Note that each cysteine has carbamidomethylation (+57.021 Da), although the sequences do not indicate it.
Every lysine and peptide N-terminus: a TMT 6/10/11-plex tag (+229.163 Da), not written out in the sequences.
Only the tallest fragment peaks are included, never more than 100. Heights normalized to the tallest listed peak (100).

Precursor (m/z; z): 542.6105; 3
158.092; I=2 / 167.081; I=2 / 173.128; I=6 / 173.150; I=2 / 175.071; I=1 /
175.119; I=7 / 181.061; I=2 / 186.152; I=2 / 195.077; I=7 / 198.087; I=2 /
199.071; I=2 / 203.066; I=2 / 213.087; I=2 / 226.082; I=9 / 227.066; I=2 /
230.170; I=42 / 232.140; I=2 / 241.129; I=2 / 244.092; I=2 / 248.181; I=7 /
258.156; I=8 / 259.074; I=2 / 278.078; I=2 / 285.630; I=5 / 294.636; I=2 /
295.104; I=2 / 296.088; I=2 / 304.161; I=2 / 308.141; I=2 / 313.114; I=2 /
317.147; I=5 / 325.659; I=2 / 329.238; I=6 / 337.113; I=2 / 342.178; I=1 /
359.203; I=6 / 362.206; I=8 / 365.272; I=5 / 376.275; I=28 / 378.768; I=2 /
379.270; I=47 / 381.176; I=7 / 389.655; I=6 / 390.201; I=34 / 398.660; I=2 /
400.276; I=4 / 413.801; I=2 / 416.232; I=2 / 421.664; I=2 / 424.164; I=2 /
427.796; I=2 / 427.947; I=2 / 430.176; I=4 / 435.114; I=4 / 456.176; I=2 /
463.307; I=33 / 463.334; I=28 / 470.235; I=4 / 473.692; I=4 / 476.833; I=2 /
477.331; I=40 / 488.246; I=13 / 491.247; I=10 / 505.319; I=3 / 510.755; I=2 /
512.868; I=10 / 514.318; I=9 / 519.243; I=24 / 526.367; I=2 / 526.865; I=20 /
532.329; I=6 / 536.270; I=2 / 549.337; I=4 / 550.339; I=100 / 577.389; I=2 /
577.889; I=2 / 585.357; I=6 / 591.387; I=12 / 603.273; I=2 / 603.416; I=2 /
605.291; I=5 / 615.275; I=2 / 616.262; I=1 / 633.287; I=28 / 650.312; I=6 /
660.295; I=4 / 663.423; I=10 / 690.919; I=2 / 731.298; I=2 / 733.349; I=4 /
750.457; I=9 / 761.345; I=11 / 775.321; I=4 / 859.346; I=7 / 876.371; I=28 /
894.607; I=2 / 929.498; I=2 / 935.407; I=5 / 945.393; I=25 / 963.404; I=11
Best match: CENQDSISSK (99%)
Molecular formula: C60[13C]8H114N16[15N]2O25S | Backbone bonds with an ion: 9 of 9 | Protein: Albumin (ALB, P02768) | Precursor neutral mass: 1624.810 Da | Order not shown by the fragments: none
What each peak is: int SS = 175.071, int DS = 203.066, int EN-H2O = 226.082, tag ion = 230.170, int EN = 244.092, a1+ = 362.206, y1+ = 376.275, b1+ = 390.201, y2+ = 463.307, a2+ = 491.247, b2+ = 519.243, y3-H2O+ = 532.329, y3+ = 550.339, a3+ = 605.291, b3-H2O+ = 615.275, b3-NH3+ = 616.262, b3+ = 633.287, y4+ = 663.423, a4+ = 733.349, y5+ = 750.457, b4+ = 761.345, b5-NH3+ = 859.346, b5+ = 876.371, a6+ = 935.407, b6-H2O+ = 945.393, b6+ = 963.404

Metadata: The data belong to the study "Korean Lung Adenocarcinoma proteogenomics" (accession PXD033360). Sample origin: Homo sapiens. The sample: material: lung tissue; clinical group: never-smoker lung adenocarcinoma without EGFR or ALK alteration; extract: tryptic peptides, high-pH reversed-phase fraction, global proteome; fraction: 21. Cleaved with trypsin. MS instrument: Q Exactive | fragmentation: HCD.